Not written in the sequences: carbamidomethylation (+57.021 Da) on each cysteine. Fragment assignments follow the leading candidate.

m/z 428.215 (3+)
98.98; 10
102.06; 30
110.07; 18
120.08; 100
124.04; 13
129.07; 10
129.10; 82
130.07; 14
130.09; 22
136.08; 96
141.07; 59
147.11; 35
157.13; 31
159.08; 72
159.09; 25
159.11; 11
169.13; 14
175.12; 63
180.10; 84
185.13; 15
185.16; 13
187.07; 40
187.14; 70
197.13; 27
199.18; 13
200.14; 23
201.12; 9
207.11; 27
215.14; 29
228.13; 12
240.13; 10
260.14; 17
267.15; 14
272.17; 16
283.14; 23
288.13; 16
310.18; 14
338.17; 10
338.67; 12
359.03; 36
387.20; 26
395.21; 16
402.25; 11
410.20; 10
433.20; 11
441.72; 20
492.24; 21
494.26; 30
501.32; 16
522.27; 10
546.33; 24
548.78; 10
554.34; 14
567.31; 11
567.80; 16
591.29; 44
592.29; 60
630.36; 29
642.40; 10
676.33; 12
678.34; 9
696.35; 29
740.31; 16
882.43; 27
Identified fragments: 147.11 y1; 310.18 y2; 567.31 y4; 696.35 y5; 882.43 y6; 441.72 y6^2; 492.24 y7^2; 548.78 y8^2; 187.07 b2; 129.10 y1-H2O; 130.09 y1-NH3; 678.34 y5-H2O; 159.08 a2; 102.06 imm. E; 136.08 imm. Y; 159.09 imm. W
Candidate peptides: {"GELTWEEKYK": "99%"}
Modified residues: none
Chemical formula: C59H87N13O19
Theoretical neutral mass: 1281.6241 Da
Intensity explained: 32%
Precursor neutral mass: 1281.623 Da
Residues whose order the peaks leave open: G1-E2, E7-K8

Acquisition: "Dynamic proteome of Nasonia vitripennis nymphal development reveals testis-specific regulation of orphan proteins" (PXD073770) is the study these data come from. This sample is of Nasonia vitripennis origin. Proteins were digested with trypsin. Spectrometer: Q Exactive HF.